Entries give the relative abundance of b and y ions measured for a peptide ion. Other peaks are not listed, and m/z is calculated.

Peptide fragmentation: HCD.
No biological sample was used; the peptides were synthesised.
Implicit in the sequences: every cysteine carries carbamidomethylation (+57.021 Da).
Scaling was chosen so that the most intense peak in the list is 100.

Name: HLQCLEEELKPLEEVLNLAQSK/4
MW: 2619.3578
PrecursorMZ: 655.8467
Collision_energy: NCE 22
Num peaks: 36
147.113 3 y1
234.145 7 y2
326.665 2 b5++
330.687 6 y6++
362.203 9 y3
387.229 27 y7++
391.187 4 b6++
433.241 44 y4
436.764 6 y8++
455.708 3 b7++
520.229 4 b8++
539.240 6 b4
540.608 3 b13+++
546.325 23 y5
576.771 3 b9++
583.622 14 b14+++
616.645 17 b15+++
652.324 14 b5
654.340 21 b16+++
657.021 10 y17+++
660.367 78 y6
692.354 4 b17+++
730.049 21 b18+++
745.887 9 b12++
773.452 36 y7
791.464 3 y14++
810.409 16 b13++
855.985 3 y15++
872.520 4 y8
874.930 98 b14++
920.507 10 y16++
924.464 100 b15++
981.006 15 b16++
985.028 3 y17++
1038.027 17 b17++
1152.535 10 b9

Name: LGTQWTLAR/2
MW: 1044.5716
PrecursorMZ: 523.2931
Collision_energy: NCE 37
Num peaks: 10
171.113 27 b2
175.119 39 y1
246.156 16 y2
272.160 7 b3
359.240 17 y3
460.288 57 y4
646.367 100 y5
774.426 29 y6
875.473 11 y7
932.495 35 y8

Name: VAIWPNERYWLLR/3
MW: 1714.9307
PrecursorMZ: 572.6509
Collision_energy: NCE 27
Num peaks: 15
171.113 19 b2
175.119 2 y1
284.197 7 b3
401.287 1 y3
453.769 1 y6++
470.276 3 b4
518.290 1 y7++
575.312 1 y8++
587.366 1 y4
623.838 100 y9++
716.878 77 y10++
750.430 1 y5
773.420 67 y11++
808.938 36 y12++
906.531 1 y6

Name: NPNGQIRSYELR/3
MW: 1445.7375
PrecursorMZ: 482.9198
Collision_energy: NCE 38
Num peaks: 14
175.119 78 y1
212.103 13 b2
288.203 100 y2
412.225 47 y6++
417.246 18 y3
434.225 2 b8++
468.767 41 y7++
532.796 16 y8++
561.307 80 y9++
580.309 14 y4
618.328 79 y10++
624.310 13 b6
666.855 12 y11++
667.341 48 y5

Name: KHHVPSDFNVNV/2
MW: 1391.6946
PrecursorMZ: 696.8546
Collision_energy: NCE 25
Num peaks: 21
118.086 3 y1
232.129 39 y2
266.161 14 b2
331.198 8 y3
403.220 10 b3
445.241 1 y4
474.738 2 b8++
502.288 74 b4
531.759 39 b9++
581.294 100 b10++
592.309 5 y5
599.341 2 b5
632.807 4 y11++
638.315 87 b11++
801.400 10 b7
891.421 51 y8
948.469 6 b8
990.489 6 y9
1062.512 13 b9
1127.548 6 y10
1161.580 26 b10

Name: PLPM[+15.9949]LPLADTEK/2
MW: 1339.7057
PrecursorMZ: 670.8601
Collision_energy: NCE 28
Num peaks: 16
147.113 3 y1
211.144 9 b2
276.155 1 y2
377.203 2 y3
443.748 1 y8++
455.232 1 b4
492.230 1 y4
563.267 1 y5
565.792 100 y10++
568.316 3 b5
622.334 4 y11++
676.351 1 y6
773.404 13 y7
886.488 7 y8
1033.523 2 y9
1130.576 12 y10

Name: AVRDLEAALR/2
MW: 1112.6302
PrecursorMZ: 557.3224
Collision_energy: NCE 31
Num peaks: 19
171.113 17 b2
175.119 100 y1
288.203 5 y2
327.214 21 b3
359.240 8 y3
378.206 5 b7++
413.725 10 b8++
430.277 68 y4
442.241 28 b4
472.270 12 y8++
521.804 5 y9++
555.325 5 b5
559.320 20 y5
672.404 44 y6
684.367 55 b6
755.405 27 b7
787.431 58 y7
826.442 72 b8
939.526 63 b9

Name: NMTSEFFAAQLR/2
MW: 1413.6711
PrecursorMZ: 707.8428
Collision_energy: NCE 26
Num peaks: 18
175.119 12 y1
246.091 63 b2
288.203 12 y2
347.138 25 b3
416.262 14 y3
434.170 2 b4
487.299 29 y4
558.336 40 y5
563.213 5 b5
585.301 5 y10++
705.404 60 y6
710.281 3 b6
852.473 67 y7
857.350 3 b7
928.387 2 b8
981.515 32 y8
1068.547 87 y9
1169.595 100 y10

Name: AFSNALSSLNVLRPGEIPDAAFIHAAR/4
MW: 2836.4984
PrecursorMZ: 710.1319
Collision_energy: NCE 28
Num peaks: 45
175.119 2 y1
219.113 40 b2
227.630 5 y4++
284.172 6 y5++
306.145 10 b3
317.193 8 y3
357.706 8 y6++
393.224 7 y7++
420.188 10 b4
428.743 13 y8++
454.252 21 y4
486.257 2 y9++
491.225 30 b5
534.783 80 y10++
540.958 4 y15+++
567.336 16 y5
578.653 6 y16+++
591.325 7 y11++
604.309 11 b6
611.676 3 y17+++
649.690 11 y18+++
687.380 20 b13++
687.385 20 y19+++
714.405 18 y6
716.396 37 y20+++
732.883 28 y14++
745.406 100 y21+++
783.101 59 y22+++
785.442 11 y7
806.780 12 y23+++
810.934 11 y15++
828.939 2 b16++
856.479 11 y8
867.476 25 y16++
873.805 10 y25+++
891.457 3 b9
917.010 10 y17++
971.506 5 y9
974.032 30 y18++
1030.574 11 y19++
1068.558 33 y10
1074.090 16 y20++
1117.606 29 y21++
1174.148 6 y22++
1464.759 5 y14